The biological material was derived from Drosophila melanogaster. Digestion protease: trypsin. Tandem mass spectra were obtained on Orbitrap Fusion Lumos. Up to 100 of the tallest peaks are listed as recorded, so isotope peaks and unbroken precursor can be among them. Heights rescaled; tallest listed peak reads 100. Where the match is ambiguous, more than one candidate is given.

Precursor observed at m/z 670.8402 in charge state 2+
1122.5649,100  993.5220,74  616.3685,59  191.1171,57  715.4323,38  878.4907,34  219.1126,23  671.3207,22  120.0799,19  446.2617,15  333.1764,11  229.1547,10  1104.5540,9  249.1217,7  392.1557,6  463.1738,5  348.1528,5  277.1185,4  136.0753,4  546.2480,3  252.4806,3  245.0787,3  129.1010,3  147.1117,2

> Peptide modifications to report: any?
None.

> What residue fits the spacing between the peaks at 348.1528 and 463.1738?
The match is aspartate (D): gap 115.0210, residue mass 115.0269.

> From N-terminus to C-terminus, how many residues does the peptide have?
A total of 12 residues.

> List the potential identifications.
#1 AFEDYVGLLGEK: 99%

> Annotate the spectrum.
- 120.0799: imm(F)
- 129.1010: y1-H2O+
- 136.0753: imm(Y)
- 147.1117: y1+
- 191.1171: a2+
- 219.1126: b2+
- 249.1217: int. FE-CO
- 277.1185: int. FE
- 333.1764: y3+
- 348.1528: b3+
- 446.2617: y4+
- 463.1738: b4+
- 616.3685: y6+
- 715.4323: y7+
- 878.4907: y8+
- 993.5220: y9+
- 1104.5540: y10-H2O+
- 1122.5649: y10+

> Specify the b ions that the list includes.
b2, b3 and b4.

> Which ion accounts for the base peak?
The peak at m/z 1122.5649 is the ion y10+, which here means the last 10 residues (EDYVGLLGEK), charge 1+.

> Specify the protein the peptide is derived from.
Thioredoxin reductase-like selenoprotein T homolog CG3887 (SelT, Q9VMV6), residues 57 to 68.

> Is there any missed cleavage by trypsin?
It has none.